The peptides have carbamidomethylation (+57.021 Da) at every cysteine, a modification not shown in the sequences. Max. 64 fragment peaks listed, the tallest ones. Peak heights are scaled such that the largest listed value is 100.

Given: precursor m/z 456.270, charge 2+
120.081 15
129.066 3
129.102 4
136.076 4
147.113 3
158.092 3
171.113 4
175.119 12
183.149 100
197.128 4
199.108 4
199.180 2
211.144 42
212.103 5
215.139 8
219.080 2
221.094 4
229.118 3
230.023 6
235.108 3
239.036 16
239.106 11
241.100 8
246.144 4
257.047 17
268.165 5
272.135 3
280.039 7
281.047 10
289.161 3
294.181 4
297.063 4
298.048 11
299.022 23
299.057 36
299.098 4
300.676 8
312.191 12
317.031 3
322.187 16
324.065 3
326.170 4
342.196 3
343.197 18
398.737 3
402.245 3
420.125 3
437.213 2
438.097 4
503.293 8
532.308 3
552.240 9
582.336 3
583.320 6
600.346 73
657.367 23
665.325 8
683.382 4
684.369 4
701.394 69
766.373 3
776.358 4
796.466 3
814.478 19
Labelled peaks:
y1: 175.12
y2: 289.16
y3: 402.25
y4: 503.29
y5: 600.35
y5²⁺: 300.68
y6: 701.39
y7: 814.48
b2: 211.14
b3: 312.19
y1-NH3: 158.09
y2-NH3: 272.14
y5-H2O: 582.34
y5-NH3: 583.32
y6-H2O: 683.38
y6-NH3: 684.37
y6-H2O²⁺: 342.20
y7-H2O: 796.47
y7-H2O²⁺: 398.74
b3-H2O: 294.18
a2: 183.15
internal-TP-CO: 171.11
internal-IT-H2O: 197.13
internal-TP: 199.11
internal-IT: 215.14
Rank 1: PITPTLNR
Confidence: 0.99
Modifications: none | Molecular formula: C40H70N12O12 | Explained intensity: 56% | Backbone bonds with an ion: 7 of 7 | Protein: Alpha-S2-casein (CSN1S2, P02663) | Protein positions: 133-140 | Precursor neutral mass: 910.525 Da | Specificity: one end was not made by the enzyme | Order taken from the database: none

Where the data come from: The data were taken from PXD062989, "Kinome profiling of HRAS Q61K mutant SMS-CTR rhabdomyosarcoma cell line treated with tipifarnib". The sample under study is from Homo sapiens. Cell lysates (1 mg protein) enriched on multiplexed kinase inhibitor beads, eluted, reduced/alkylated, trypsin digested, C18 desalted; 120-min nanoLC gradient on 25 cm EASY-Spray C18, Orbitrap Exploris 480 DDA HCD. The sample: strain: SMS-CTR; material: rhabdomyosarcoma cell line; genotype: HRAS Q61K mutant; extract: multiplexed kinase inhibitor bead enrichment. The protease used was trypsin. Fragmentation was done with HCD.